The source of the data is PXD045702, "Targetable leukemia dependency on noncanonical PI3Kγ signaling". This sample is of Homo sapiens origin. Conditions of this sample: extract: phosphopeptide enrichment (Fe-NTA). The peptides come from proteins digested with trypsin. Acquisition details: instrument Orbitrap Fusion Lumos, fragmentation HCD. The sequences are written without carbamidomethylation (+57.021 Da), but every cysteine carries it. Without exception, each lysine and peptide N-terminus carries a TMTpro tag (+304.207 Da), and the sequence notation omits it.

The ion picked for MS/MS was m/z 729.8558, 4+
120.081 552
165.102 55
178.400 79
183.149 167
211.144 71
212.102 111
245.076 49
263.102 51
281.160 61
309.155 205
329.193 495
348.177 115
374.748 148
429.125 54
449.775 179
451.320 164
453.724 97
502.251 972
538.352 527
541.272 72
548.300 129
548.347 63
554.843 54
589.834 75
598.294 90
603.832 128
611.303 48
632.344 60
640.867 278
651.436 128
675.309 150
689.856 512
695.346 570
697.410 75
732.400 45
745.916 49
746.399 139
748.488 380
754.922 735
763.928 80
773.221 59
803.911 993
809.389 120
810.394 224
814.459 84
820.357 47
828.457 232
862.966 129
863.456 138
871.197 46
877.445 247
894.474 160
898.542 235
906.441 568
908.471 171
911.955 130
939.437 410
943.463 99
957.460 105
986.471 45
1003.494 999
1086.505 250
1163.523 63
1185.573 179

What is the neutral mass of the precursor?
Evaluating 4 × (m/z − 1.00728) gives 2915.394 Da.

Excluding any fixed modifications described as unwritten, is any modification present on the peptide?
Yes, phosphorylation on S6.

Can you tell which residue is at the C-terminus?
Arginine, written R.

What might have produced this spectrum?
SRPALS(ph)PLGDIDFCPPNPGPDGPR [very likely]

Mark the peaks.
120.081: immonium F
165.102: y3(2+)
183.149: internal-PL-CO
211.144: internal-PL
212.102: internal-PN
263.102: internal-DF
309.155: internal-PPN
329.193: y3
348.177: y7(2+)
449.775: b6-H3PO4(2+)
453.724: y9(2+)
502.251: y10(2+)
541.272: y5
548.347: b2
554.843: b8-H3PO4(2+)
598.294: y6
603.832: b8(2+)
611.303: internal-PLGDID
632.344: b9(2+)
640.867: b10-H3PO4(2+)
689.856: b10(2+)
695.346: y7
697.410: b11-H3PO4(2+)
746.399: b11(2+)
754.922: b12-H3PO4(2+)
803.911: b12(2+)
809.389: y8
828.457: b13-H3PO4(2+)
877.445: b13(2+)
898.542: b6-H3PO4
906.441: y9
908.471: b14-H3PO4(2+)
957.460: b14(2+)
986.471: y10-NH3
1003.494: y10
1163.523: y11